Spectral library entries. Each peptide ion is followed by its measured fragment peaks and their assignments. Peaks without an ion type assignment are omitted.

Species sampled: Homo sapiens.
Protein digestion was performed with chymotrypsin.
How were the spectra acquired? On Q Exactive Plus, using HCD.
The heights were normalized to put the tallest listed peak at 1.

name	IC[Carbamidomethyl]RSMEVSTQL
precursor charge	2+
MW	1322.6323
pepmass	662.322
Mass  INTENSITY  ion
101.071  0.33  Imm-Q
102.055  0.08  Imm-E
104.053  0.13  Imm-M
132.102  0.17  y1+
133.043  0.05  Imm-C(cam)
242.150  0.60  y2-H2O+
243.133  0.53  y2-NH3+
260.160  0.28  y2+
299.134  0.12  internal STQ-H2O
317.143  0.09  internal STQ
344.182  0.11  y3-NH3+
361.207  0.09  y3+
389.174  0.15  b6++
430.229  0.08  y4-H2O+
438.707  0.13  b7++
473.215  0.10  b8-H2O++
482.222  0.06  b8++
523.742  0.08  b9-H2O++
620.298  0.05  a5+
648.289  0.11  b5+
749.342  0.09  a6+
777.337  1.00  b6+
848.409  0.19  a7+
876.405  0.88  b7+
935.444  0.15  a8+
945.427  0.21  b8-H2O+
963.435  0.46  b8+
1036.491  0.22  a9+
1046.476  0.29  b9-H2O+
1064.484  0.37  b9+
1192.539  0.09  b10+
Chance of being right: 0.99

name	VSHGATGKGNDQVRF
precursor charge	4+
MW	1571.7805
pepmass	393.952
Mass  INTENSITY  ion
101.071  0.12  Imm-Q
110.072  0.71  Imm-H
120.081  1.00  Imm-F
166.086  0.29  y1+
282.120  0.20  internal SHG
305.158  0.13  y2-NH3+
322.186  0.47  y2+
353.155  0.12  internal SHGA
421.256  0.71  y3+
462.900  0.33  y13+++
491.909  0.39  y14+++
510.767  0.13  y9++
532.287  0.61  y4-NH3+
549.314  0.33  y4+
561.288  0.21  y10++
616.313  0.16  y12-H2O++
616.803  0.30  y12-NH3++
625.318  0.69  y12++
664.340  0.15  y5+
818.375  0.11  y7-NH3+
835.406  0.43  y7+
Chance of being right: 0.99

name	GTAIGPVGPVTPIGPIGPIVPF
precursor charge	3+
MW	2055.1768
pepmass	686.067
Mass  INTENSITY  ion
120.081  0.08  Imm-F
141.066  0.02  b2-H2O+
166.086  0.05  y1+
212.103  0.10  b3-H2O+
230.113  0.03  b3+
254.148  0.02  internal GPV
263.139  1.00  y2+
268.165  0.11  internal IGP
298.176  0.01  internal PVT
310.212  0.02  internal PIV
315.203  0.03  a4+
325.186  0.03  b4-H2O+
343.198  0.03  b4+
355.196  0.02  internal GPVT
362.207  0.02  y3+
367.234  0.04  internal IGPV
372.225  0.01  a5+
400.219  0.03  b5+
478.303  0.06  internal PIGPI
535.324  0.05  internal PIGPIG
551.318  0.02  internal PVGPVT
568.345  0.01  a7+
577.372  0.05  internal PIGPIV
596.345  0.02  b7+
635.344  0.02  b8-H2O+
653.365  0.02  b8+
849.476  0.02  b10+
932.523  0.04  b11-H2O+
950.529  0.05  b11+
1142.662  0.03  b13-H2O+
1160.665  0.03  b13+
1217.689  0.03  b14+
1484.855  0.02  b17+
Chance of being right: 0.99

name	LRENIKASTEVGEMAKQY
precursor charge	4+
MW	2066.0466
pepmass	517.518
Mass  INTENSITY  ion
101.071  0.20  Imm-Q
102.055  0.75  Imm-E
104.053  0.53  Imm-M
136.075  0.74  Imm-Y
182.081  0.54  y1+
253.165  0.10  b2-NH3+
270.192  0.09  b2+
292.128  0.35  y2-H2O+
293.110  0.29  y2-NH3+
310.139  0.29  y2+
318.113  0.11  internal GEM
320.658  0.12  y5++
328.197  0.19  internal AKQ
331.179  0.20  internal MAK
389.152  0.15  internal GEMA
404.247  0.22  b7-H2O++
413.252  0.18  b7++
438.233  0.42  y3+
456.767  0.10  b8++
459.236  0.29  internal MAKQ
492.244  0.15  y4-NH3+
498.284  0.24  b9-H2O++
507.290  0.15  b9++
509.272  0.64  y4+
513.279  0.21  b4+
562.807  0.26  b10-H2O++
571.811  0.71  b10++
598.366  0.40  a5+
612.340  0.17  b11-H2O++
621.350  0.11  b11++
626.361  1.00  b5+
640.311  0.48  y5+
640.855  0.13  b12-H2O++
649.858  0.15  b12++
714.375  0.20  b13++
754.457  0.27  b6+
809.352  0.10  y7-NH3+
825.490  0.15  b7+
826.370  0.26  y7+
Chance of being right: 0.99

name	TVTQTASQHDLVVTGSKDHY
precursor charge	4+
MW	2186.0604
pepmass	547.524
Mass  INTENSITY  ion
101.071  0.16  Imm-Q
110.072  0.16  Imm-H
136.076  0.26  Imm-Y
173.128  1.00  a2+
182.081  0.17  y1+
183.113  0.03  b2-H2O+
201.123  0.29  b2+
319.139  0.07  y2+
331.161  0.03  internal TQT
404.186  0.04  y7++
434.167  0.03  y3+
453.719  0.03  y8++
526.240  0.03  b10-H2O++
543.267  0.05  precursor-NH3++++
582.786  0.04  b11-H2O++
685.835  0.03  y12++
706.314  0.10  y6+
789.359  0.04  y7-H2O+
793.380  0.04  y14++
807.362  0.18  y7+
828.898  0.06  y15++
879.427  0.16  y16++
906.432  0.13  y8+
1005.498  0.04  y9+
Chance of being right: 0.99